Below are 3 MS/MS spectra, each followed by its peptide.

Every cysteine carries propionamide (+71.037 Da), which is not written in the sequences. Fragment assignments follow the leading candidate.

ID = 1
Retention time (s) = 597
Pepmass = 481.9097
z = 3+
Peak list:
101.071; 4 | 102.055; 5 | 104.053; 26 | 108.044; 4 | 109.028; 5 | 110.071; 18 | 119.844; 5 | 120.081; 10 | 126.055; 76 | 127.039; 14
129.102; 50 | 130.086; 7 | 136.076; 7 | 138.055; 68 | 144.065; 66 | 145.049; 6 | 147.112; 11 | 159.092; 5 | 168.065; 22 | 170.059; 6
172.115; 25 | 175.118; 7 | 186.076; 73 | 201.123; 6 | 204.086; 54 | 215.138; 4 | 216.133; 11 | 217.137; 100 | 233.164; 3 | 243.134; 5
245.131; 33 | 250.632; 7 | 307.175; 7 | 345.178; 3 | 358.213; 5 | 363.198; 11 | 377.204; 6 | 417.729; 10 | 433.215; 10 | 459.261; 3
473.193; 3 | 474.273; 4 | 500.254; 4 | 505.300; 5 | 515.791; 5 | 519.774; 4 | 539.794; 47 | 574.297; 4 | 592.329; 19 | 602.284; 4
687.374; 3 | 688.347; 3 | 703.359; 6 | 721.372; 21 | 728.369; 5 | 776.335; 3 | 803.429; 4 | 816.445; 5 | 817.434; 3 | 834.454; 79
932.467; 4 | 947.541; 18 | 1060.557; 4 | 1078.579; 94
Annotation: 147.112 (y1) | 377.204 (y3) | 505.300 (y4) | 592.329 (y5) | 721.372 (y6) | 834.454 (y7) | 417.729 (y7++) | 947.541 (y8) | 474.273 (y8++) | 245.131 (b2) | 358.213 (b3) | 574.297 (b5) | 803.429 (b7) | 932.467 (b8) | 129.102 (y1-H2O) | 130.086 (y1-NH3) | 703.359 (y6-H2O) | 816.445 (y7-H2O) | 817.434 (y7-NH3) | 217.137 (a2) | 138.055 (ox HexNAc fragment) | 144.065 (ox HexNAc fragment) | 168.065 (ox HexNAc-2H2O) | 186.076 (ox HexNAc-H2O) | 204.086 (ox HexNAc) | 539.794 (Y0++) | 1078.579 (Y0) | 215.138 (internal LE-CO) | 216.133 (internal SK) | 243.134 (internal LE) | 345.178 (internal ESK) | 102.055 (immonium E) | 104.053 (immonium M)
Candidate: MILESKTEK and O-linked sugar of composition HexNAc1Hex1 (+365.132 Da), position not fixed by the fragments (fairly confident)
Observed mass: 1442.707 Da

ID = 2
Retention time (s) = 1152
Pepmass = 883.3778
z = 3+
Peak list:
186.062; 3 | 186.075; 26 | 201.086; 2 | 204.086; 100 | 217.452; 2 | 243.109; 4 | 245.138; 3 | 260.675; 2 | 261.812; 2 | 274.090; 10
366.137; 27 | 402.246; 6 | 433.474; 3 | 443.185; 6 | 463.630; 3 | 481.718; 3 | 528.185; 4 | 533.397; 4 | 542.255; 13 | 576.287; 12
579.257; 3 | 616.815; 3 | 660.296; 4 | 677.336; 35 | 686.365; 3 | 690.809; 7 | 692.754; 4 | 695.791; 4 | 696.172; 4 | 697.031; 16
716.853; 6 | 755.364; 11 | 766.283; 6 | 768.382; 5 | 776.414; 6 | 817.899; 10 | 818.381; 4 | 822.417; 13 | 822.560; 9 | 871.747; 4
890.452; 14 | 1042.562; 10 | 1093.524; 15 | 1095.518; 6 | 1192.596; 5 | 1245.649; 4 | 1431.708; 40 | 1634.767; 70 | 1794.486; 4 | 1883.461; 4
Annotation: 402.246 (y3) | 576.287 (y4) | 677.336 (y5) | 776.414 (y6) | 890.452 (y7) | 201.086 (b2) | 443.185 (b4) | 542.255 (b5) | 755.364 (b7) | 186.075 (ox HexNAc-H2O) | 204.086 (ox HexNAc) | 366.137 (ox HexHexNAc) | 528.185 (ox Hex2HexNAc) | 817.899 (Y1++) | 1431.708 (Y0) | 1634.767 (Y1) | 243.109 (internal NQ)
Candidate: AENQVN(HexNAc2Hex5)VTCQVR (fairly confident)
Calculated mass: 2647.1165 Da
Backbone bonds with an ion: 7 of 11
Observed mass: 2647.112 Da

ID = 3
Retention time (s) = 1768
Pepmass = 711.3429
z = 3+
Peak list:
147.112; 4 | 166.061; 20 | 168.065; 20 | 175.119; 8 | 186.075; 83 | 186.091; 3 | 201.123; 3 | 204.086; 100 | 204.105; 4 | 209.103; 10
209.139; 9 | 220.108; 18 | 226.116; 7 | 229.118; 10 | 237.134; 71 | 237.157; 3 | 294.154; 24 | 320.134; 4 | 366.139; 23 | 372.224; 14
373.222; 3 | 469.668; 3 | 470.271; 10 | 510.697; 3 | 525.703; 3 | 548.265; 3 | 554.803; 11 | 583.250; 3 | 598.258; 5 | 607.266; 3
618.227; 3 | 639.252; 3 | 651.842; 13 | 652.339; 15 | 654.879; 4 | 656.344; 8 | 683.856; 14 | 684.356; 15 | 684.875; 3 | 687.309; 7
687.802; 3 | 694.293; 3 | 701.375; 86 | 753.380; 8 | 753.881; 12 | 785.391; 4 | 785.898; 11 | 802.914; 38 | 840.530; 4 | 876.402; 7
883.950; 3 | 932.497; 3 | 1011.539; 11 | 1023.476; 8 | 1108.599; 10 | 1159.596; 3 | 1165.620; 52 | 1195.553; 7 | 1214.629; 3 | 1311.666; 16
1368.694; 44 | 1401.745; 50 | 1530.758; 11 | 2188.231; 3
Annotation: 175.119 (y1) | 373.222 (y3) | 470.271 (y4) | 1011.539 (y9) | 1108.599 (y10) | 554.803 (y10++) | 1165.620 (y11) | 651.842 (y12++) | 237.134 (b2) | 294.154 (b3) | 209.139 (a2) | 168.065 (ox HexNAc-2H2O) | 186.075 (ox HexNAc-H2O) | 204.086 (ox HexNAc) | 366.139 (ox HexHexNAc) | 701.375 (Y0++) | 802.914 (Y1++) | 1401.745 (Y0) | 652.339 (y12++ 13C)
Candidate: VHGPPTETLPTPR + O-linked sugar of composition HexNAc2Hex2 (+730.264 Da) (site open) (fairly confident)
Observed mass: 2131.007 Da

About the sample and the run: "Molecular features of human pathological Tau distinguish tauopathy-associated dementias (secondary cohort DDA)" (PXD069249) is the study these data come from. The sample analysed here came from Homo sapiens. Cleaved with trypsin. Acquired on Q Exactive HF with HCD.